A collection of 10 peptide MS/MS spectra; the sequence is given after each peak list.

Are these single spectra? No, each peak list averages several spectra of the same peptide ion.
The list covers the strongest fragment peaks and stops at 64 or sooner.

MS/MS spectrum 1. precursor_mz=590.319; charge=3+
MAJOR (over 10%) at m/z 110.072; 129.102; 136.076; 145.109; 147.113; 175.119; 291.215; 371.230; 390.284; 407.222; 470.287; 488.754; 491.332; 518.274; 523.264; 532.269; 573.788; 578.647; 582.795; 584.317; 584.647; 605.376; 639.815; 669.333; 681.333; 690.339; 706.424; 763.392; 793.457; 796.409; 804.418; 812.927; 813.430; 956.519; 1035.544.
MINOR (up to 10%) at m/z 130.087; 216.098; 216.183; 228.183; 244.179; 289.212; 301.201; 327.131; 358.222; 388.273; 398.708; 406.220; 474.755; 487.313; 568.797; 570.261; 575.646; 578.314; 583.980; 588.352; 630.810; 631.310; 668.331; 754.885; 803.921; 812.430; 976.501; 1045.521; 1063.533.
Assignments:
ion	m/z
imm(Y)	136.076
cleaved tag	145.109
internal TN	216.098
a1	216.183
b1	244.179
y1	291.215
internal PND	327.131
y2	390.284
b6-NH3 2+	398.708
b6 2+	407.222
b3-NH3	470.287
b3	487.313
b7 2+	488.754
y3	491.332
b8-H2O 2+	523.264
b8 2+	532.269
b9-H2O 2+	573.788
b9 2+	582.795
p-H2O 3+	584.317
p-NH3 3+	584.647
y4-NH3	588.352
y4	605.376
b10-H2O 2+	630.810
b10-H2O 2+ 13C	631.310
b10 2+	639.815
b11-H2O 2+	681.333
b11 2+	690.339
y5	706.424
y12-NH3 2+	754.885
y12 2+	763.392
y6	793.457
b6-NH3	796.409
b6	813.430
y7	956.519
b7	976.501
a8	1035.544
b8-H2O	1045.521
b8	1063.533
Candidates, best first: {"[+144.1021]-VSRPNDYSTNTVK[+144.1021]": "firm"}

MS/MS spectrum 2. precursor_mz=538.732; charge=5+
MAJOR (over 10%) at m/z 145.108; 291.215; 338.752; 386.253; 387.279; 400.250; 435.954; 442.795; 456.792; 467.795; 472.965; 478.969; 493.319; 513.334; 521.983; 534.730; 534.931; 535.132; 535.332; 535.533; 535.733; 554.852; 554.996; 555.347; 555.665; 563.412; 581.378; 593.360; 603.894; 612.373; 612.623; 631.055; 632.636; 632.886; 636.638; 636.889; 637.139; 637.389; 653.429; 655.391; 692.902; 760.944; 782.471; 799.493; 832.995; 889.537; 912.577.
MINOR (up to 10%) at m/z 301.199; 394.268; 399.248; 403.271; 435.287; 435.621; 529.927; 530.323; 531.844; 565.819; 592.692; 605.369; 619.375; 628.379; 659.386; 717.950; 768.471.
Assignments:
ion	m/z
cleaved tag	145.108
y1	291.215
y3 2+	338.752
y4-H2O 2+	394.268
b5 2+	400.250
y4 2+	403.271
y7 3+	435.954
b6 2+	456.792
y5 2+	467.795
y8 3+	478.969
b7 2+	513.334
y9 3+	521.983
p-H2O 5+	535.132
p-NH3 5+	535.332
p-NH3 5+ 13C	535.533
p-NH3 5+ 13C2	535.733
b8-H2O 2+	554.852
b8-NH3 2+	555.347
y10 3+	555.665
y2	563.412
y11 3+	593.360
y6 2+	603.894
b9-H2O 2+	619.375
b9 2+	628.379
y12 3+	631.055
y7 2+	653.429
b10 2+	692.902
y8 2+	717.950
y9 2+	782.471
b5	799.493
y10 2+	832.995
y11 2+	889.537
b6	912.577
Candidates, best first: {"[+144.1021]-VK[+144.1021]GPEIITEEVK[+144.1021]EEIK[+144.1021]K[+144.1021]": "firm"}

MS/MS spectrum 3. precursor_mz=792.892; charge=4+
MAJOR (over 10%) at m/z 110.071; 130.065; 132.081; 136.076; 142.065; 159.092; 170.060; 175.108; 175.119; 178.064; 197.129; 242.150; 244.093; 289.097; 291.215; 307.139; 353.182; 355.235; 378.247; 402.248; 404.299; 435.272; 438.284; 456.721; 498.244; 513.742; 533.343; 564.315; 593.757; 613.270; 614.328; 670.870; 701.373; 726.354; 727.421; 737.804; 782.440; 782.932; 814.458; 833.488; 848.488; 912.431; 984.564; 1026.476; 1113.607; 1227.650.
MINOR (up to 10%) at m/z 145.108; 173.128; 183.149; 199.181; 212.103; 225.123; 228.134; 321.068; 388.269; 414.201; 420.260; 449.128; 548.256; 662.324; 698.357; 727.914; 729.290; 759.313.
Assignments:
ion	m/z
imm(H)	110.071
cleaved tag	145.108
imm(W)	159.092
y1	175.119
internal IN	228.134
internal QL	242.150
internal NE	244.093
internal C[+57.0215]Q	289.097
b4 2+	307.139
internal C[+57.0215]C[+57.0215]	321.068
internal LQL	355.235
internal INEG	414.201
y3	435.272
internal C[+57.0215]C[+57.0215]Q	449.128
b6 2+	456.721
b3	498.244
b7 2+	513.742
y4	564.315
b8 2+	593.757
b4	613.270
y10 2+	614.328
y11 2+	670.870
a5	698.357
y5	701.373
b5	726.354
b10-NH3 2+	729.290
b10 2+	737.804
y13-H2O 2+	782.440
y13-NH3 2+	782.932
y6	814.458
b6	912.431
y8	984.564
b7	1026.476
y9	1113.607
y10	1227.650
Candidates, best first: {"[+144.1021]-THDDLWNC[+57.0215]C[+57.0215]QLQLINEGIIHEFLR": "firm"}

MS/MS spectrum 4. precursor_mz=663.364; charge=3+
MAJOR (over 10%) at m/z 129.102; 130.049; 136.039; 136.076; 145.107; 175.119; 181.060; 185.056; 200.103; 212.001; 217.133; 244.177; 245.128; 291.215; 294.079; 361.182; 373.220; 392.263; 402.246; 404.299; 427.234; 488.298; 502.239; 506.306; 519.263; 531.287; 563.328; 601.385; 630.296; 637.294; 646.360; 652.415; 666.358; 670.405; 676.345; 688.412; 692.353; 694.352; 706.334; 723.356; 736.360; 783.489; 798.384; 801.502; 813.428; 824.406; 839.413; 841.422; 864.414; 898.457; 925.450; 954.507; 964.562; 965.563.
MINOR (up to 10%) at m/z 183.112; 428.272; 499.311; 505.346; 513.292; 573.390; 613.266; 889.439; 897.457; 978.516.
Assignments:
ion	m/z
imm(Y)	136.076
cleaved tag	145.107
internal PF-CO	217.133
b1	244.177
internal PF	245.128
y1	291.215
y2	392.263
b3	488.298
y3	506.306
y4	563.328
a4	573.390
b4	601.385
b5-H2O	670.405
b5	688.412
y11 2+	694.352
y5-NH3	706.334
y5	723.356
b6-H2O	783.489
b6	801.502
y6	824.406
y7	925.450
b7	964.562
b7 13C	965.563
Candidates, best first: {"[+144.1021]-VPFLSLYVTTC[+57.0215]GNTK[+144.1021]": "firm"}

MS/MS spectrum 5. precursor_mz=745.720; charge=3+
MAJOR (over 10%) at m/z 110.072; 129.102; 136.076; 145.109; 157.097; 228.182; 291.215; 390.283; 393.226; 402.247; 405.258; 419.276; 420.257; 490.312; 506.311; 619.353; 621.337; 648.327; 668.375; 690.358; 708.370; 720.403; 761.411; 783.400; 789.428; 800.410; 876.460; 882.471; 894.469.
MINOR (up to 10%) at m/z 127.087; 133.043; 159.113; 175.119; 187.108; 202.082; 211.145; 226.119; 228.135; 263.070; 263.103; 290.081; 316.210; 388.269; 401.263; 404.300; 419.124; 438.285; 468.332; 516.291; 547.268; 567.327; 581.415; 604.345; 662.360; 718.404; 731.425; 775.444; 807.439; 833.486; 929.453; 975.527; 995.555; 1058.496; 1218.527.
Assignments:
ion	m/z
cleaved tag	145.109
internal SV-CO	159.113
internal SV	187.108
internal DM[+15.9949]	263.070
internal FD	263.103
y1	291.215
b2	393.226
y2-H2O	401.263
y2-NH3	402.247
y2	419.276
y3	490.312
b3	506.311
y4	619.353
b4	621.337
b5-H2O	690.358
b5	708.370
y5	720.403
b6-H2O	789.428
b6	807.439
y6	833.486
b7-H2O	876.460
b7	894.469
b8-H2O	975.527
Candidates, best first: {"[+144.1021]-TFIDSVSVFDM[+15.9949]LTEAQK[+144.1021]": "firm"}

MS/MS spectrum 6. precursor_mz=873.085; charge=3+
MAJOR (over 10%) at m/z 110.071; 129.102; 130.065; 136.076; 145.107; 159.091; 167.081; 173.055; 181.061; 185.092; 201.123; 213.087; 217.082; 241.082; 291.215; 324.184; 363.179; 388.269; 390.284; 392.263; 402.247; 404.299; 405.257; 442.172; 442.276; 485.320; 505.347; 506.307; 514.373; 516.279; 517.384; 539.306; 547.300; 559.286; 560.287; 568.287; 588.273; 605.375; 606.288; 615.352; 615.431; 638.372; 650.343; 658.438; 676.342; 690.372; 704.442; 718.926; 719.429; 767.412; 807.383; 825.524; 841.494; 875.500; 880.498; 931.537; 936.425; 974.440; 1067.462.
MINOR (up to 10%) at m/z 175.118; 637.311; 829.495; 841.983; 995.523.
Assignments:
ion	m/z
imm(H)	110.071
cleaved tag	145.107
imm(W)	159.091
y1	175.118
y4	539.306
y5	638.372
y6	767.412
b5	807.383
y7	880.498
b6	936.425
y8	995.523
b7	1067.462
Candidates, best first: {"[+144.1021]-W[+15.9949]LAEM[+15.9949]EMPDTLEDLEVVQHR": "good"}

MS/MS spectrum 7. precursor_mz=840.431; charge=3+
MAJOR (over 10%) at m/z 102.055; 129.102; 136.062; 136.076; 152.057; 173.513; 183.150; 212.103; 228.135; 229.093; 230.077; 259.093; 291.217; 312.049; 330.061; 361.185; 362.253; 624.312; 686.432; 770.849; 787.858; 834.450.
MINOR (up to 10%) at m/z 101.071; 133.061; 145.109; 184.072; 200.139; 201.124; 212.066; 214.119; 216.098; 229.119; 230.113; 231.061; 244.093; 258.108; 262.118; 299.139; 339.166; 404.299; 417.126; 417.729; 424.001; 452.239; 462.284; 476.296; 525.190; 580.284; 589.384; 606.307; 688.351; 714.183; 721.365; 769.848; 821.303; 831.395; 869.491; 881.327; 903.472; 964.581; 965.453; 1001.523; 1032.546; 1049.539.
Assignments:
ion	m/z
imm(Q)	101.071
imm(Y)	136.076
cleaved tag	145.109
y1	291.217
y2	362.253
y3	476.296
y4	589.384
b4-H2O	606.307
b4	624.312
y5	686.432
b5	721.365
b6	834.450
y7-H3PO4	869.491
b7-H2O	903.472
b8	1049.539
Candidates, best first: {"[+144.1021]-YTTNPISQILNYS[+79.9663]NPLNAK[+144.1021]": "good", "[+144.1021]-YTTNPIS[+79.9663]QILNYSNPLNAK[+144.1021]": "speculative"}

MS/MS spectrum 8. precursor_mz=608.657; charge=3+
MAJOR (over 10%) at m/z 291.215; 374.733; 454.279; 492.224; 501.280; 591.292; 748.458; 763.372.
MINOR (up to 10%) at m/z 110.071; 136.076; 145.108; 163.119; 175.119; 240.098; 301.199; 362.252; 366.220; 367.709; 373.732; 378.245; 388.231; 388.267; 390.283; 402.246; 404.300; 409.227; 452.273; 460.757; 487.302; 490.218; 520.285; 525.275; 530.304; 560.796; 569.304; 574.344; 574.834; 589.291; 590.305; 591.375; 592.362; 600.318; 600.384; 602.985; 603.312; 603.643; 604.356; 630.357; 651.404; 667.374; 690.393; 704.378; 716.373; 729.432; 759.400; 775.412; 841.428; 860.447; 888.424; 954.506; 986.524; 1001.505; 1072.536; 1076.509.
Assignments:
ion	m/z
cleaved tag	145.108
y1	175.119
y5-NH3 2+	366.220
y5 2+	374.733
y7 2+	460.757
b3	492.224
y8 2+	525.275
y9 2+	560.796
internal PGFK[+144.1021]	574.344
b4	591.292
p-NH3 3+	602.985
p-NH3 3+ 13C	603.312
p-NH3 3+ 13C2	603.643
y4	651.404
b5	704.378
y5	748.458
b6	775.412
b9	1076.509
Candidates, best first: {"[+144.1021]-TMDVIAEGDPGFK[+144.1021]R": "firm"}

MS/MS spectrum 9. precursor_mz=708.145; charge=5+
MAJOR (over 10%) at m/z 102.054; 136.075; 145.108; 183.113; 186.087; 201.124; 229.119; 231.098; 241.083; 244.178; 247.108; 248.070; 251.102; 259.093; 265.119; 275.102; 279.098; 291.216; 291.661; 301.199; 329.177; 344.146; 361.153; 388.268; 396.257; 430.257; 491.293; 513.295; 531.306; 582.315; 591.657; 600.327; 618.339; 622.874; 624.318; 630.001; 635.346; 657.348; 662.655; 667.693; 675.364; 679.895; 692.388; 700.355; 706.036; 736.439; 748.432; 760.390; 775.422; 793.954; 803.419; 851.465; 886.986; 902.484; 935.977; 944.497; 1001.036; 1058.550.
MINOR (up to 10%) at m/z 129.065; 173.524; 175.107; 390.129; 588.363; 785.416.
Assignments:
ion	m/z
imm(E)	102.054
imm(Y)	136.075
cleaved tag	145.108
internal GQ	186.087
internal VE-CO	201.124
internal VE	229.119
internal EE-CO	231.098
internal EE-H2O	241.083
b1	244.178
internal YD-CO	251.102
internal EE	259.093
internal YD	279.098
y1	291.216
internal DLD	344.146
y2	388.268
y4 2+	396.257
b2	430.257
b3-H2O	513.295
b3	531.306
y7 2+	588.363
b4-H2O	600.327
b4	618.339
y8-H3PO4 2+	622.874
y13 3+	624.318
b5-H2O	657.348
y14 3+	662.655
b5	675.364
y9-H3PO4 2+	679.895
y15 3+	700.355
y10-H3PO4 2+	736.439
a6	775.422
y11-H3PO4 2+	793.954
b6	803.419
y12-H3PO4 2+	851.465
y13-H3PO4 2+	886.986
b7	902.484
y13 2+	935.977
y14-H3PO4 2+	944.497
y15-H3PO4 2+	1001.036
y16-H3PO4 2+	1058.550
Candidates, best first: {"[+144.1021]-VWTSGQVEEYDLDADDINS[+79.9663]RVEMK[+144.1021]PK[+144.1021]": "firm"}

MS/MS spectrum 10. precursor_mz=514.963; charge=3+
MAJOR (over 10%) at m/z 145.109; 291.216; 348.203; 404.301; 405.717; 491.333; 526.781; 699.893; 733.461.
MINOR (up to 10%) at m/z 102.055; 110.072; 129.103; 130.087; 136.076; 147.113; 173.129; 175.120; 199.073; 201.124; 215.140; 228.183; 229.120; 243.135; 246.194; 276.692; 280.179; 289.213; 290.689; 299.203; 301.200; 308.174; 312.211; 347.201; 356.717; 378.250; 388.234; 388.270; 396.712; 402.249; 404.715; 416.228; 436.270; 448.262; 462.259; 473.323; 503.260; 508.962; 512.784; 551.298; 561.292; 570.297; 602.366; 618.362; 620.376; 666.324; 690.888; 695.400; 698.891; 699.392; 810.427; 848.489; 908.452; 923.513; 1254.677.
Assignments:
ion	m/z
imm(E)	102.055
imm(Y)	136.076
cleaved tag	145.109
internal SI-CO	173.129
internal SI	201.124
internal LE-CO	215.140
internal DL	229.120
internal LE	243.135
a1	280.179
b2 2+	290.689
y1	291.216
b1	308.174
b3 2+	348.203
internal K[+144.1021]D	388.234
b4-H2O 2+	396.712
y2	404.301
b4 2+	405.717
b5 2+	462.259
y3-H2O	473.323
y3	491.333
internal K[+144.1021]DD	503.260
p-H2O 3+	508.962
b6 2+	526.781
b7-H2O 2+	561.292
b7 2+	570.297
y4-H2O	602.366
y8 2+	618.362
y4	620.376
b3	695.400
y5	733.461
b4	810.427
y6	848.489
b5	923.513
Candidates, best first: {"[+144.1021]-YK[+144.1021]DDLESIK[+144.1021]": "firm"}

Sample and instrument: Taxonomy: Plasmodium falciparum. Fragmentation: HCD.